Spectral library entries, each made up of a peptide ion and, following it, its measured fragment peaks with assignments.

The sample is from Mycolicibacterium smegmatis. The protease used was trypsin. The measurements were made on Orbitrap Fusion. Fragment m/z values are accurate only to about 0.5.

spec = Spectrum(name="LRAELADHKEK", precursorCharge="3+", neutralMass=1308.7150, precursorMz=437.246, mass=[129.1,130.1,147.1,149.1,167.1,173.1,175.2,185.2,195.1,209.2,213.1,221.9,225.1,230.2,235.5,236.2,237.2,240.1,248.2,249.2,253.2,262.3,266.1,270.2,271.1,276.2,284.3,319.8,324.2,341.3,355.3,377.2,386.2,387.3,395.0,404.3,430.3,431.4,442.3,443.6,470.3,471.3,510.2,517.7,518.4,523.3,541.3,555.4,566.2,567.2,573.6,582.6,583.3,584.3,626.4,654.4,656.3,666.4,697.5,727.3,749.4,769.4,770.5,906.5], intensity=[77,29,18,9,11,6,19,8,24,11,8,15,8,8,12,6,6,14,9,6,48,26,18,16,28,22,17,9,12,8,9,10,10,11,12,17,31,28,30,20,100,20,10,23,13,11,22,16,13,27,10,15,45,12,11,13,10,18,8,7,14,58,25,7], annotation=["y1-H2O+","","y1+","","","","","","","","","","","","","","","","","","b2-NH3+","","","b2+","y4++","y2+","","","b3-NH3+","b3+","","","y3-H2O+","y3-NH3+","","y3+","","","a4+","","b4+","b4+ iso1","","b9++","","y4-H2O+","y4+","","","","","b10++","b5+","b5+ iso1","","b6+","y5+","","","y6+","","b7+","b7+ iso1","b8+"])
Match probability: 99%

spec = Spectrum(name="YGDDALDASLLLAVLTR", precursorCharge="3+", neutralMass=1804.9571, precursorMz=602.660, mass=[136.1,152.0,159.0,171.2,175.0,185.2,187.1,193.2,199.2,215.0,216.0,221.0,227.0,238.9,241.1,259.2,276.1,280.2,283.0,300.1,301.0,336.1,341.2,342.1,373.1,389.2,405.1,411.2,415.1,445.7,454.4,488.3,489.3,505.2,515.3,522.2,531.2,546.0,559.3,560.4,574.3,617.2,635.3,672.4,673.4,704.3,717.1,732.4,750.2,785.5,786.4,791.3,802.4,819.2,872.3,890.4,909.3,985.5,1003.4,1021.5,1022.4,1089.6,1116.6,1135.5], intensity=[9,6,9,6,21,10,5,4,15,6,4,4,6,3,4,5,12,4,4,5,6,5,6,5,4,20,6,4,4,8,7,34,12,5,6,9,8,4,100,14,9,5,6,51,14,9,3,4,6,33,6,4,5,5,5,16,5,8,10,3,3,3,4,3], annotation=["Imm-Y","","","","y1+","","","a2+","","","","b2+","","","","y2-NH3+","y2+","y5++","","","","b3+","","","","y3+","","b8++","","b9-H2O++","","y4+","y4+ iso1","","","b5+","","","y5+","y5+ iso1","","b6-H2O+","b6+","y6+","y6+ iso1","","","","b7+","y7+","y7+ iso1","","","","","b9-H2O+","","y9+","b10-H2O+","b10+","","","",""])
Match probability: 99%

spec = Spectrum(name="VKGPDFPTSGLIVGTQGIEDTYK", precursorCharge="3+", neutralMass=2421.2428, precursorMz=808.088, mass=[129.1,130.1,136.1,159.1,171.2,185.2,199.1,216.2,228.1,270.1,284.2,288.2,298.0,359.1,366.0,399.5,401.3,411.2,456.4,468.3,493.8,495.3,497.4,526.2,527.3,533.4,536.3,550.3,569.4,585.3,604.5,626.8,655.3,768.5,773.6,787.4,791.9,825.5,826.4,846.8,883.7,913.2,919.4,936.4,953.5,966.7,967.7,986.4,987.7,1000.7,1005.1,1030.6,1031.6,1054.5,1093.7,1094.7,1099.7,1100.6,1111.5,1112.5,1113.5,1210.6,1211.7,1212.6], intensity=[46,20,31,33,20,27,28,18,34,18,19,26,22,25,66,17,18,26,17,20,22,18,23,36,26,19,36,22,27,31,17,20,50,24,21,35,23,69,25,54,18,31,37,31,24,39,23,32,28,22,48,24,17,35,28,31,100,33,80,35,18,51,22,36], annotation=["y1-H2O+","","Imm-Y","","","","","","b2+","","","","","","","","","y3+","","","b10++","","b5+","y4+","","","","b11++","","","","","y5+","","","","","y7+","y7+ iso1","","","","","","y8+","","","b10+","","","","","","y9+","","","b11+","b11+ iso1","y10+","y10+ iso1","","y11+","y11+ iso1","b12+"])
Match probability: 99%

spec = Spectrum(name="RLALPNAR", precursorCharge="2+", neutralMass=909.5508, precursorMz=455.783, mass=[129.2,130.1,131.1,133.1,134.1,136.0,141.0,143.0,147.1,153.1,157.1,158.1,159.1,161.1,167.1,171.1,175.1,181.0,183.1,185.2,199.0,212.1,214.3,219.1,225.2,228.1,229.2,230.2,239.1,244.1,245.1,262.1,263.1,288.3,290.1,291.1,294.1,301.2,365.2,367.2,372.2,403.2,426.3,436.2,443.3,447.4,507.2,550.2,556.3,557.2,562.2,604.3,620.4,621.4,623.4,637.4,641.4,648.4,665.5,708.5,724.3,736.3,754.5,851.5], intensity=[38,15,17,42,9,9,23,10,33,12,21,30,29,9,10,20,67,9,17,19,63,18,17,11,18,8,12,29,13,11,11,57,18,14,56,17,36,23,23,11,19,33,33,28,42,100,36,22,42,13,18,12,20,14,11,13,34,9,27,25,27,13,34,18], annotation=["a1+","","","","","","","","","","y1-H2O+","","","","","","y1+","","","","","","","","","","y2-NH3+ or y4++","","","","","","","","","","","","","","","","","","","","","","","","","","","","","","y6+","b6-NH3+","b6+","","","","y7+",""])
Match probability: 90%

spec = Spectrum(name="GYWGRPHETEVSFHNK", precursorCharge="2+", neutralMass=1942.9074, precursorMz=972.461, mass=[126.1,129.1,138.1,159.1,204.1,232.1,244.0,252.1,257.1,261.1,270.0,285.2,372.1,381.2,383.2,398.2,399.1,403.2,464.0,504.1,528.4,545.2,546.2,598.5,607.4,615.3,620.3,632.3,633.4,656.9,691.5,700.5,731.5,760.6,765.0,820.5,828.3,829.1,833.6,842.5,854.4,862.3,885.4,893.5,894.4,899.6,900.5,908.4,955.1,963.8,964.4,983.4,1050.5,1051.5,1084.5,1213.7,1214.6,1284.6,1312.6,1313.6,1324.7,1325.8,1399.8,1518.7], intensity=[13,15,14,35,11,19,21,37,18,80,11,15,12,26,21,78,20,13,11,13,14,26,12,13,48,20,32,38,14,39,90,50,13,15,37,13,61,20,12,65,20,22,16,43,25,100,16,63,41,97,41,20,13,12,12,34,19,15,31,13,30,13,20,14], annotation=["","y1-H2O+","","Imm-W","","","","","","y2+","","","","y3-NH3+","","y3+","y3+ iso1","","","","","y4+","y4+ iso1","","b10++","y5-NH3+","b5+","y5+","y5+ iso1","b11++","","b12++","y6+","","","","","","","","b7+","y14++","","","","b15++","","","","prec-H2O++","prec-NH3++","b8+","","","b9+","b10+","b10+ iso1","a11+","b11+","b11+ iso1","y11+","y11+ iso1","","a13+"])
Match probability: 99%